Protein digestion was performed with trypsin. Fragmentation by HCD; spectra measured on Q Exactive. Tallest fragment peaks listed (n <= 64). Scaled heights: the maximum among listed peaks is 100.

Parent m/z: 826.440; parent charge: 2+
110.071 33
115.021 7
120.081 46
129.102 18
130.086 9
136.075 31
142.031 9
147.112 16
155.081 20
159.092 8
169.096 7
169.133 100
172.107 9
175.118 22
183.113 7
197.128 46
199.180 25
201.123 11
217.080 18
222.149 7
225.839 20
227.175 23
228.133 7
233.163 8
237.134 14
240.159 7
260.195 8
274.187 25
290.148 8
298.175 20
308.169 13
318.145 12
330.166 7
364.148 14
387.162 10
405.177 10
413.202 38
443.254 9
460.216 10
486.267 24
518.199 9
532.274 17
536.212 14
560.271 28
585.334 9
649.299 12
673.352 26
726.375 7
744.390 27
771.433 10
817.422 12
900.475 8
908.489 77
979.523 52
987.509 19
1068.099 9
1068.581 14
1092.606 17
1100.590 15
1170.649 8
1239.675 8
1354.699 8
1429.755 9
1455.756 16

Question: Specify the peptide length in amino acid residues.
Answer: 15 residues in total.

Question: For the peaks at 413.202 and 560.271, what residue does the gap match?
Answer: That is a gap of 147.069, so it matches phenylalanine (F) (residue mass 147.068).

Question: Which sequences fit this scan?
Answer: PVTDFIAPGYSMIIK
Confidence in the match: firm

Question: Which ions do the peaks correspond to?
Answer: 120.08 immonium F; 129.10 y1-H2O; 130.09 y1-NH3; 136.08 immonium Y; 147.11 y1; 155.08 PG internal; 169.10 AP internal; 169.13 a2; 183.11 VT-H2O internal; 197.13 b2; 199.18 II-CO internal; 201.12 VT internal; 217.08 TD internal; 227.18 II internal; 260.20 y2; 298.18 b3; 318.15 PGY internal; 364.15 TDF internal; 405.18 PGYS internal; 413.20 b4; 532.27 a5; 536.21 PGYSM internal; 560.27 b5; 649.30 PGYSMI internal; 673.35 b6; 726.38 b7-H2O; 744.39 b7; 908.49 y8; 979.52 y9; 1092.61 y10; 1239.68 y11; 1354.70 y12; 1455.76 y13

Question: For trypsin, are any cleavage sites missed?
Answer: None.

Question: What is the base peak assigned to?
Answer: You are looking at a2 at m/z 169.133, which corresponds to the first 2 residues (PV), charge 1+, minus CO.